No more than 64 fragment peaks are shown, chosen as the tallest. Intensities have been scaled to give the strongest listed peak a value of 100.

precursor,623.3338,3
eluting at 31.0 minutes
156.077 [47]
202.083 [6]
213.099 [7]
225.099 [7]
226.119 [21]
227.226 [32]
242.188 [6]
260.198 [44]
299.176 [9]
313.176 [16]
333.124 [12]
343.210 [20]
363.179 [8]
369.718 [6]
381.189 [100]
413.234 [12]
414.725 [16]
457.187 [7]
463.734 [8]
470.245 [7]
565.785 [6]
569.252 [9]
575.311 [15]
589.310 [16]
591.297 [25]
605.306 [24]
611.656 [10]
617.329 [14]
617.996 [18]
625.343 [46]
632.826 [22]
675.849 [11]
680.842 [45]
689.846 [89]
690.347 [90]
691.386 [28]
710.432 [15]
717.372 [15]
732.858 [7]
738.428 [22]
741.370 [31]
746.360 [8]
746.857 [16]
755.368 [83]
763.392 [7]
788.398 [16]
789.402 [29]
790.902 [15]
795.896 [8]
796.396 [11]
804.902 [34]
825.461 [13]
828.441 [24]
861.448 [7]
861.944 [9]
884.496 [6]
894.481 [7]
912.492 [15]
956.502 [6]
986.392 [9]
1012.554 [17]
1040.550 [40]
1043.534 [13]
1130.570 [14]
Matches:
1. VSRPGQISSQHSNMVLK (0.99)
PTMs: none | Monoisotopic mass: 1866.9734 Da | Share of listed intensity explained: 65% | Bond coverage: 12 of 16 | From protein: Uncharacterized protein isoform X1 (LOC137489063, A0AC58IMU1) | Position in protein: 5360-5376 | Species: Danio rerio | Measured neutral mass: 1866.980 Da | Order taken from the database: V1-R3, P4-Q6
Fragment assignments: 202.08 SN internal, 225.10 HS internal, 242.19 y2-18, 260.20 y2, 313.18 b6^2, 333.12 SNM internal, 343.21 b3, 369.72 b7^2, 413.23 b8^2, 414.73 y7^2, 470.25 y8-17^2, 565.79 y10^2, 589.31 b11^2, 617.33 prec-18^3, 625.34 b6, 632.83 b12^2, 680.84 b13-18^2, 689.85 b13^2, 690.35 b13^2 M+1, 691.39 y6, 710.43 a7, 738.43 b7, 746.36 b14-18^2, 746.86 b14-17^2, 755.37 b14^2, 763.39 y14^2, 795.90 b15-18^2, 796.40 b15-17^2, 804.90 b15^2, 825.46 b8, 828.44 y7, 861.45 b16^2, 861.94 b16^2 M+1, 884.50 a9, 894.48 b9-18, 912.49 b9, 956.50 y8, 1012.55 a10, 1040.55 b10, 1043.53 y9, 1130.57 y10

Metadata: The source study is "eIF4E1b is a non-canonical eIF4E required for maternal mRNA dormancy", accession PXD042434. The sample is from Danio rerio. Proteins were subjected to digestion with trypsin. Peptides were fragmented with HCD.